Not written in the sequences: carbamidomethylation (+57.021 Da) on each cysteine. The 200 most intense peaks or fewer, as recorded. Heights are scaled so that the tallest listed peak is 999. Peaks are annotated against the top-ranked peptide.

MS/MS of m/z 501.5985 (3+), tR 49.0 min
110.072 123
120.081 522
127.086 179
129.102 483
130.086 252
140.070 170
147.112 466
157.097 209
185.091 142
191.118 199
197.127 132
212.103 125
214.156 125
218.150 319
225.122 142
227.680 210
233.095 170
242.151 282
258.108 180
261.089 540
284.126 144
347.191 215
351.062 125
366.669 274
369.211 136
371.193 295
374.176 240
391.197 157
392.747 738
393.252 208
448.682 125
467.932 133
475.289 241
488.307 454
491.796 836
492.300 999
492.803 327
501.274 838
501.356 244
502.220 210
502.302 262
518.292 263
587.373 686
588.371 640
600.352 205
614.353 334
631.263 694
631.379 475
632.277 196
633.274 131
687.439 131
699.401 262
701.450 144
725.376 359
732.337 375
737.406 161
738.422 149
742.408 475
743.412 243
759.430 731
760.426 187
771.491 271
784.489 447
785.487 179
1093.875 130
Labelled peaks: 129.102 y1-H2O; 130.086 y1-NH3; 147.112 y1; 218.150 y2; 233.095 a2; 261.089 b2; 347.191 y3; 371.193 int ELQ; 374.176 b3; 518.292 y4; 614.353 y5-NH3; 631.263 b5; 631.379 y5; 742.408 y6-NH3; 743.412 y6-NH3 M+1; 759.430 y6
Candidates, best first:
1. MELQEIQLK[Carbamyl]EAK	0.45
2. MEIQEIQLK[Carbamyl]EAK	0.45
The I/L forms fit the peaks equally well.
Observed mass: 1501.774 Da

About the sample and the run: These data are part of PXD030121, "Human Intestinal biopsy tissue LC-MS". The material is from Homo sapiens. Conditions of this sample: material: colon biopsy tissue; clinical group: severe ulcerative colitis; treatment: none (no infliximab history). The peptides come from proteins digested with trypsin. Instrument and fragmentation method: Orbitrap Exploris 480, HCD.